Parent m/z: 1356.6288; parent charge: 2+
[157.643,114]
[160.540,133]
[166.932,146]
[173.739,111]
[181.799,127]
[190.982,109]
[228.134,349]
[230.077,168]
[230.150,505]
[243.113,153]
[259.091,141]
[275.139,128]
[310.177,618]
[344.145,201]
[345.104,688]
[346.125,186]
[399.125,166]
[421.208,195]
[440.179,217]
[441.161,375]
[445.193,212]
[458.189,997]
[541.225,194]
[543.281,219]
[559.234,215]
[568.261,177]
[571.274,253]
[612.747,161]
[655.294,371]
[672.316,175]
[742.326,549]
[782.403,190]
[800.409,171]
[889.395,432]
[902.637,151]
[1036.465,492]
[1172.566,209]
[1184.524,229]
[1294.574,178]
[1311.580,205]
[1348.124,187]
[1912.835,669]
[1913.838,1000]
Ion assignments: b2 = 228.134; internal ND = 230.077; internal TK = 230.150; internal EE = 259.091; y2 = 310.177; internal DDL = 344.145; internal NDD = 345.104; internal SEE = 346.125; y3-H2O = 421.208; b4-H2O = 440.179; b4-NH3 = 441.161; internal DDLT = 445.193; b4 = 458.189; a5 = 543.281; y4 = 568.261; b5 = 571.274; y5 = 655.294; b6 = 672.316; y6 = 742.326; b7-H2O = 782.403; b7 = 800.409; y7 = 889.395; y8 = 1036.465; y10-NH3 = 1294.574; y10 = 1311.580; prec-NH3^2 = 1348.124; y15 = 1912.835; y15 iso1 = 1913.838
Candidates:
  LNDDLTKPFQNDQFFFSSEEYK (99%)
PTMs: none | Chemical formula: C124H174N28O41 | Monoisotopic mass: 2711.2391 Da | Error: +1.4 ppm | Explained intensity: 81% | Backbone bonds with an ion: 12 of 21 | Protein match: Hypothetical lipoprotein (Fjoh_0823, A5FLQ8)

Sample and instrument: Sample: Flavobacterium johnsoniae UW101. The sample: strain: UW101; extract: SDS-PAGE gel bands, trypsin digest. Digestion of the proteins employed trypsin. Spectra were acquired on Orbitrap Fusion Lumos.